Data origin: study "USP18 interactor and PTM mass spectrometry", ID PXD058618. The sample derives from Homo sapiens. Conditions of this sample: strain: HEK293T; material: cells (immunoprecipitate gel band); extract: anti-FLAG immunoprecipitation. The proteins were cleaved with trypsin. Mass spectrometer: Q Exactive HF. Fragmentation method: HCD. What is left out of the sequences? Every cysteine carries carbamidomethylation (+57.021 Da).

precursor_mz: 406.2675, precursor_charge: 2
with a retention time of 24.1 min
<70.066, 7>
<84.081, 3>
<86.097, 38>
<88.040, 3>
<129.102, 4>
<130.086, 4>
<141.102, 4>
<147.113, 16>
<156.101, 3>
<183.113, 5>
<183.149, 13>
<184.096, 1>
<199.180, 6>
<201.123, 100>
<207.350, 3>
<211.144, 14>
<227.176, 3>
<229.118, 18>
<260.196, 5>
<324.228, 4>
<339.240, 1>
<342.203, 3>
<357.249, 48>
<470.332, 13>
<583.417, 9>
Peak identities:
147.11 y1 +K
260.20 y2 +I
357.25 y3 +P
470.33 y4 +L
583.42 y5 +L
229.12 b2 +DL
342.20 b3 +L
129.10 y1-H2O
130.09 y1-NH3
339.24 y3-H2O
88.04 a1
201.12 a2
183.15 internal LP-CO
199.18 internal LL-CO
211.14 internal LP
227.18 internal LL
324.23 internal LLP
70.07 imm. P
84.08 imm. K-NH3
86.10 imm. L/I
Best candidate: DLLLPIK (prob. 0.95)
Theoretical neutral mass: 810.5215 Da
Intensity explained: 95%
Backbone bonds with an ion: 5 of 6
Neutral mass: 810.520 Da
Residues the ladder does not order: D1-L2